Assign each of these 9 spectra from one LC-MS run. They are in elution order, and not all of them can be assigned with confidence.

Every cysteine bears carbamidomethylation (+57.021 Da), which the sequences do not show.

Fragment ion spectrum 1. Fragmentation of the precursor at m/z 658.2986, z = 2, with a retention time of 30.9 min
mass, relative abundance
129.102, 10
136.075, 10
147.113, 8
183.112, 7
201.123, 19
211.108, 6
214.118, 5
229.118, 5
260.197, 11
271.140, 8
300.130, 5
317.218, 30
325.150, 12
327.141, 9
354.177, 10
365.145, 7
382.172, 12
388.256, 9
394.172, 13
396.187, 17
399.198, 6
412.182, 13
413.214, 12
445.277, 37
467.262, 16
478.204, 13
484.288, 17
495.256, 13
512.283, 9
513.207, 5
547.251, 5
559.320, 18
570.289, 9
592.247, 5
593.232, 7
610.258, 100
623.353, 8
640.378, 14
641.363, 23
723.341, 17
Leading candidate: EVNSYIPGEGHN
Conf.: 90%
Elemental formula: C56H82N16O21 | Precursor error: -1.1 ppm | Share of listed intensity explained: 41% | From protein: Small ribosomal subunit protein uS12 (rpsL, A0A0H5B2T7) | Protein's organism: Prevotella intermedia | Measured neutral mass: 1314.583 Da
Peak identities: 327.141 [y3]; 513.207 [y5]; 610.258 [y6]; 723.341 [y7]; 229.118 [b2]; 592.247 [y6-H2O]; 593.232 [y6-NH3]; 211.108 [b2-H2O]; 325.150 [b3-H2O]; 412.182 [b4-H2O]; 201.123 [a2]; 365.145 [internal NSY]; 478.204 [internal PGEGH]; 136.075 [immonium Y]

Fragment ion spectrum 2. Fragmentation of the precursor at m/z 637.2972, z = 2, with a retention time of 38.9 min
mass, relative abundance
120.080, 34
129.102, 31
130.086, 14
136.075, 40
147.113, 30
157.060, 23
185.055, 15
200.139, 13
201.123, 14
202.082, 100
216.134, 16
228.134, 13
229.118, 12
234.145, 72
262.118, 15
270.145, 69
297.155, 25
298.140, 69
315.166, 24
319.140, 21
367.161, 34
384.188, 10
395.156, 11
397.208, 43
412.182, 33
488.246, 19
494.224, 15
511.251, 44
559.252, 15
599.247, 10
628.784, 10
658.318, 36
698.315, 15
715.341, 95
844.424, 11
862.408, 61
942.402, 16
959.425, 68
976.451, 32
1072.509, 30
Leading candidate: SNIN(-17.03)FGFNYSK
Conf.: 75%
Measured neutral mass: 1272.580 Da
Peak identities: 147.113 [y1]; 234.145 [y2]; 397.208 [y3]; 511.251 [y4]; 658.318 [y5]; 715.341 [y6]; 862.408 [y7]; 959.425 [y8]; 1072.509 [y9]; 202.082 [b2]; 315.166 [b3]; 412.182 [b4]; 559.252 [b5]; 129.102 [y1-H2O]; 130.086 [y1-NH3]; 216.134 [y2-H2O]; 494.224 [y4-NH3]; 698.315 [y6-NH3]; 942.402 [y8-NH3]; 185.055 [b2-NH3]; 297.155 [b3-H2O]; 298.140 [b3-NH3]; 395.156 [b4-NH3]; 599.247 [b6-NH3]; 384.188 [a4]; 628.784 [p-NH3++]; 200.139 [internal NI-CO]; 228.134 [internal NI]; 262.118 [internal FN]; 319.140 [internal GFN]; 120.080 [immonium F]; 136.075 [immonium Y]

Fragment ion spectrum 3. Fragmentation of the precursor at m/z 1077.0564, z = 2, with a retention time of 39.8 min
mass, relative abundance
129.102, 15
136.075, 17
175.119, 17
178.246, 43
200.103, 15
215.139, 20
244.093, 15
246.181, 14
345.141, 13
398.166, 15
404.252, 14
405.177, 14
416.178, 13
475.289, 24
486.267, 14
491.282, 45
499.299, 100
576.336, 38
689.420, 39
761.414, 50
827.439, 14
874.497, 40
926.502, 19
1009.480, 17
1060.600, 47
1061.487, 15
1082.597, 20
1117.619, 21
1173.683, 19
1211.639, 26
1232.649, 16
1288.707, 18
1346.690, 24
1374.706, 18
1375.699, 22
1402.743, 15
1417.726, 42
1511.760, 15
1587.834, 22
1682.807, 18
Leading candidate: LTSTYAVANN(+0.98)GGNTVITTNLK
Conf.: 98%
Elemental formula: C92H153N25O34 | Precursor error: -1.4 ppm | Share of listed intensity explained: 33% | Measured neutral mass: 2152.098 Da
Peak identities: 475.289 [y4]; 576.336 [y5]; 689.420 [y6]; 1060.600 [y10]; 1117.619 [y11]; 1232.649 [y12]; 1346.690 [y13]; 1417.726 [y14]; 1587.834 [y16]; 215.139 [b2]; 129.102 [y1-H2O]; 136.075 [immonium Y]

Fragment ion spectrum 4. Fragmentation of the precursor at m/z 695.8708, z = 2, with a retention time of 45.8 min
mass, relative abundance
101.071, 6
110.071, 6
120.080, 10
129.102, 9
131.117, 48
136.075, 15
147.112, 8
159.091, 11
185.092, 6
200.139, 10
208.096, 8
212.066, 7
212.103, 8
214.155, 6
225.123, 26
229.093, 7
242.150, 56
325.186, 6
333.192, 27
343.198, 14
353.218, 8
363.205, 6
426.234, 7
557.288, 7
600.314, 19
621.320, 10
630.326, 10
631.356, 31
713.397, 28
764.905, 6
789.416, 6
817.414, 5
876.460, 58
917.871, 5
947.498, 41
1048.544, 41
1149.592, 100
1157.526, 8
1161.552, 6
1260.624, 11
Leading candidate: LQTTAYLN(-17.03)GIWK
Conf.: 70%
Measured neutral mass: 1389.727 Da
Peak identities: 147.112 [y1]; 333.192 [y2]; 600.314 [y5]; 713.397 [y6]; 876.460 [y7]; 947.498 [y8]; 1048.544 [y9]; 1149.592 [y10]; 242.150 [b2]; 343.198 [b3]; 129.102 [y1-H2O]; 1260.624 [y11-NH3]; 630.326 [y11-H2O++]; 225.123 [b2-NH3]; 325.186 [b3-H2O]; 426.234 [b4-H2O]; 214.155 [a2]; 101.071 [immonium Q]; 136.075 [immonium Y]; 159.091 [immonium W]

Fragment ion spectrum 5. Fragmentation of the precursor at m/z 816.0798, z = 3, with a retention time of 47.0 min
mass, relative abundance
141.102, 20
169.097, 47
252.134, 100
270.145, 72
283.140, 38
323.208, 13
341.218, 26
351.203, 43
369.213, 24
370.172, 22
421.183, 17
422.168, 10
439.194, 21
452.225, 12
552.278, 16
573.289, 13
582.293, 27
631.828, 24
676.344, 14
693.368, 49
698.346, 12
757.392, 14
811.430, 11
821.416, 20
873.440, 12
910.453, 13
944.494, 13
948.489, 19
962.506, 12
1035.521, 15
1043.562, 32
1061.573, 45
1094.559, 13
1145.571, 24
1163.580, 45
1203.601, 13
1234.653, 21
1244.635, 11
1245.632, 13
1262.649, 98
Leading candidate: LTMQQVETIAQGHVYTGE(+14.02)DALK
Conf.: 30%
Not ruled out: LTMQQVETIAQGHVYTGED(+14.02)ALK, probability 5%
Measured neutral mass: 2445.218 Da
Peak identities (top candidate): 910.453 [y8]; 1203.601 [y11]; 873.440 [y16++]

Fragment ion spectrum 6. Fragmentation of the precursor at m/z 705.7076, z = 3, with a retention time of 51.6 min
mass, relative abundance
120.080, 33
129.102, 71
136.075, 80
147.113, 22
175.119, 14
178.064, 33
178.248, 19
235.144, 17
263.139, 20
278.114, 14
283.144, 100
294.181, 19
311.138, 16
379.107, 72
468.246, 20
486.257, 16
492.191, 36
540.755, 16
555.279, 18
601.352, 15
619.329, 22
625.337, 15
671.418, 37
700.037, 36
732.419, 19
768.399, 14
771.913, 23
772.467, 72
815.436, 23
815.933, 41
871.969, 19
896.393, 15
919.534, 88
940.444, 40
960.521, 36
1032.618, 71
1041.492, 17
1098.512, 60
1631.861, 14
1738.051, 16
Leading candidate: EDKISPEDLKDIISE(+14.02)IEK
Conf.: 20%
Not ruled out: EDKISPEDLKDIISEIE(+14.02)K, probability 20%
Measured neutral mass: 2114.101 Da
Peak identities (top candidate): 147.113 [y1]; 619.329 [y5]; 732.419 [y6]; 960.521 [y8]; 601.352 [y10++]; 771.913 [y13++]; 815.436 [y14++]; 871.969 [y15++]; 486.257 [b4]; 129.102 [y1-H2O]; 468.246 [b4-H2O]; 555.279 [b5-H2O]; 896.393 [b8-H2O]; 700.037 [p-NH3+++]; 815.933 [y14++ 13C]

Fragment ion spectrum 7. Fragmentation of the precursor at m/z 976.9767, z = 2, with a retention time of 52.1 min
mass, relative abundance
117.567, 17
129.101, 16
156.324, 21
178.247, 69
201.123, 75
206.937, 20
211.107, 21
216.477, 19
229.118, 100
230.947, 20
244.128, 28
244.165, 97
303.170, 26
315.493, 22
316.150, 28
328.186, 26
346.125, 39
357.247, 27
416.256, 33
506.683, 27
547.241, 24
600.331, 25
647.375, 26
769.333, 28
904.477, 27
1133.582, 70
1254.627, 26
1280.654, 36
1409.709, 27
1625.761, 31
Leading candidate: EVVTDEFGTAAADFE(+14.02)LPK
Conf.: 85%
Elemental formula: C88H133N19O31 | Precursor error: -1.4 ppm | Share of listed intensity explained: 62% | Measured neutral mass: 1951.939 Da
Peak identities: 244.165 [y2]; 357.247 [y3]; 647.375 [y5]; 904.477 [y8]; 1133.582 [y11]; 1280.654 [y12]; 1625.761 [y15]; 229.118 [b2]; 328.186 [b3]; 129.101 [y1-H2O]; 211.107 [b2-H2O]; 201.123 [a2]; 244.128 [internal TAA]; 316.150 [internal VTD]; 346.125 [internal TDE]

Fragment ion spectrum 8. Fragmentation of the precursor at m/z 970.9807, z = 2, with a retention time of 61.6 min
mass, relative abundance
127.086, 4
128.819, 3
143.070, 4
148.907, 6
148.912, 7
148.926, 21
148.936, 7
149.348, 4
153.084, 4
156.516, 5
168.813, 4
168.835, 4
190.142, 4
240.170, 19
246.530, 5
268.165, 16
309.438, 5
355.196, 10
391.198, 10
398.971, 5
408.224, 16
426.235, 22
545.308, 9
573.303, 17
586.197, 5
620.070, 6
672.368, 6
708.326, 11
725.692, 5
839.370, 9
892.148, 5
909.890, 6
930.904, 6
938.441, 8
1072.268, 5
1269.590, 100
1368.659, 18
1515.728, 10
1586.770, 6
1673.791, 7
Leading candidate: (+26.02)-QLSAFVPSFVMPEYGSR
Conf.: 90%
Precursor error: -1.7 ppm | Share of listed intensity explained: 68% | Measured neutral mass: 1939.947 Da
Peak identities: 708.326 [y6]; 839.370 [y7]; 938.441 [y8]; 1269.590 [y11]; 1368.659 [y12]; 1515.728 [y13]; 1586.770 [y14]; 1673.791 [y15]; 268.165 [b2]; 355.196 [b3]; 426.235 [b4]; 573.303 [b5]; 672.368 [b6]; 408.224 [b4-H2O]; 127.086 [a1]; 240.170 [a2]; 545.308 [a5]

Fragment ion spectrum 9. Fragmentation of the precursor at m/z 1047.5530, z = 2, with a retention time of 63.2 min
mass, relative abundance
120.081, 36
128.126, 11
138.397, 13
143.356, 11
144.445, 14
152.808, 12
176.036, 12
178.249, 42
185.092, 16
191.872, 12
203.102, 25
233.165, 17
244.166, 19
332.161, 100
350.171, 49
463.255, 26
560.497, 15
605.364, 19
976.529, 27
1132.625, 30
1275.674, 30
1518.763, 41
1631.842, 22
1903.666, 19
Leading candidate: TTFIINEE(+14.02)GVIEEIFTPK
Conf.: 85%
Elemental formula: C97H152N20O31 | Precursor error: -0.9 ppm | Share of listed intensity explained: 71% | Measured neutral mass: 2093.091 Da
Peak identities: 244.166 [y2]; 605.364 [y5]; 976.529 [y8]; 1132.625 [y10]; 1275.674 [y11]; 1518.763 [y13]; 1631.842 [y14]; 203.102 [b2]; 350.171 [b3]; 463.255 [b4]; 185.092 [b2-H2O]; 332.161 [b3-H2O]; 120.081 [immonium F]

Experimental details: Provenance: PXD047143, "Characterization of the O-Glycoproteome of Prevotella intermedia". Taxonomy: Prevotella intermedia ATCC 25611 = DSM 20706. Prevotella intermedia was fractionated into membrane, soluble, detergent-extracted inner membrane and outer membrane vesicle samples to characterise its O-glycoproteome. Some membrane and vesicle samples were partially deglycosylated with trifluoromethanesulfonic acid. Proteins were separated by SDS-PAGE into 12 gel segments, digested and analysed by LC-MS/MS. Recorded for this sample: strain: ATCC 25611. Enzyme used for proteolysis: trypsin. Acquisition was done on Orbitrap Fusion Lumos.